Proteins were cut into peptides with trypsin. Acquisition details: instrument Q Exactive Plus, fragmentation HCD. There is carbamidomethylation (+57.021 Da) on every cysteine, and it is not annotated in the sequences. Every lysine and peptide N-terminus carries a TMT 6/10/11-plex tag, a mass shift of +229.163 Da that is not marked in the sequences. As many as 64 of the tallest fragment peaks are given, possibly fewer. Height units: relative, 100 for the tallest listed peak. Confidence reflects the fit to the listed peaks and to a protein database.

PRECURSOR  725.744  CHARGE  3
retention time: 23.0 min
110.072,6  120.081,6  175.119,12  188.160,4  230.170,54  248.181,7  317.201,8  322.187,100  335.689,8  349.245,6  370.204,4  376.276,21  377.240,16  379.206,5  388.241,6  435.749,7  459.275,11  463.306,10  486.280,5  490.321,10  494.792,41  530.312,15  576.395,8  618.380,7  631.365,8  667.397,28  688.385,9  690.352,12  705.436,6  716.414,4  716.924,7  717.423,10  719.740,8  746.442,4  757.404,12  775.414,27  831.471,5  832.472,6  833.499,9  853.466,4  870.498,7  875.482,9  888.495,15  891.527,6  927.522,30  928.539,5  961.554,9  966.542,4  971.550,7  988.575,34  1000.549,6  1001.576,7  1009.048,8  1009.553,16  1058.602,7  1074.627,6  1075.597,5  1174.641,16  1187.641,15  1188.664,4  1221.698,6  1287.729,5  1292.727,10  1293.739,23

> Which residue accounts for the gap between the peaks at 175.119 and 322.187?
The separation is 147.068, consistent with phenylalanine (F) at residue mass 147.068.

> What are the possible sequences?
SAAATGSLLGEPPKDFR - 99%

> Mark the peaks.
m/z 322.187: y2
m/z 230.170: cleaved tag
m/z 494.792: y6^2+
m/z 988.575: y6
m/z 927.522: b15^2+
m/z 667.397: internal PPKD
m/z 775.414: b7
m/z 1174.641: y8
m/z 1187.641: b11
m/z 888.495: b8
m/z 530.312: b4
m/z 757.404: b7-H2O
m/z 175.119: y1
m/z 459.275: b3
m/z 688.385: b6
m/z 631.365: b5
m/z 719.740: parent-H2O^3+
m/z 317.201: b1
m/z 1058.602: b10
m/z 971.550: y6-NH3
m/z 1001.576: b9
m/z 388.241: b2
m/z 120.081: imm. F
m/z 891.527: y5
m/z 1287.729: y9
m/z 486.280: y6-NH3^2+

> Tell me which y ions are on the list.
y1, y2, y5, y6, y8 and y9.

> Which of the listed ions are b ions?
b1, b2, b3, b4, b5, b6, b7, b8, b9, b10, b11 and b15.

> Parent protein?
Ribonucleoprotein, PTB binding 1 (LOC107050992, A0A8V0XCX2), residues 494 to 510.